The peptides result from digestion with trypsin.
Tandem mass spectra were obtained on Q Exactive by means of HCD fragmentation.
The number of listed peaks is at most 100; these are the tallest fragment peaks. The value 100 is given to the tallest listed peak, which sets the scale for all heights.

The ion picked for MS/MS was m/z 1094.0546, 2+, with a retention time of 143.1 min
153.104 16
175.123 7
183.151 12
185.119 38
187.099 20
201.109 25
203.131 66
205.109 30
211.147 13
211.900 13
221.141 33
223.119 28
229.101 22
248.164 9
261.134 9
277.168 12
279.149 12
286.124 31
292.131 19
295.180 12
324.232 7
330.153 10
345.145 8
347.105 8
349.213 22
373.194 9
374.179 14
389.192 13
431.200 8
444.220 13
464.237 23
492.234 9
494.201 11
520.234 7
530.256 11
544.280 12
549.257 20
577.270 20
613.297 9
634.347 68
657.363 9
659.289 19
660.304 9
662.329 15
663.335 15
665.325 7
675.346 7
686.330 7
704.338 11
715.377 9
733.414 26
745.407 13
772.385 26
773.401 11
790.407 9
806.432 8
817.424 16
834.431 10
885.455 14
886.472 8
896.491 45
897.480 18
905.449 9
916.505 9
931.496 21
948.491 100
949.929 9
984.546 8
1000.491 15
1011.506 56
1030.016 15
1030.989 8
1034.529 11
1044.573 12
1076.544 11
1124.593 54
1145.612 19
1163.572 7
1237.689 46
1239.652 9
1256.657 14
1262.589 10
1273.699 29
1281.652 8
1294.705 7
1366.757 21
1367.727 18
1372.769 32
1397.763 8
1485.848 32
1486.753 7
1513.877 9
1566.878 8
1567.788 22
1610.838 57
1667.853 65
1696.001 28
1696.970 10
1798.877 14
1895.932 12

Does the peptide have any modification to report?
Negative.

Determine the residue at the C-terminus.
That is lysine (K).

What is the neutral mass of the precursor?
2186.095 Da = 2 × (m/z − 1.00728).

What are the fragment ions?
y2 +TK 248.164, y3 +T 349.213, y4 +D 464.237, y6 +GL 634.347, y7 +V 733.414, y8 +Y 896.491, y9 +D 1011.506, y10 +L 1124.593, y11 +L 1237.689, y14 +PFE 1610.838, y15 +G 1667.853, y15^2 834.431, y16 +M 1798.877, y17 +P 1895.932, y17^2 948.491, y18^2 +Y 1030.016, b3 +AGY 292.131, b4 +P 389.192, b5 +M 520.234, y12-NH3^2 675.346, a5 492.234, internal PMG 286.124, internal PMGPFE 659.289

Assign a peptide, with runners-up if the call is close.
AGYPMGPFELLDYVGLDTTK [0.99]

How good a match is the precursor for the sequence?
m/z (calc) = 1094.0376; error = +15.6 ppm.

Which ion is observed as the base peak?
The m/z 948.491 peak is y17^2, meaning the last 17 residues (PMGPFELLDYVGLDTTK), charge 2+.

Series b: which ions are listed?
b3, b4 and b5.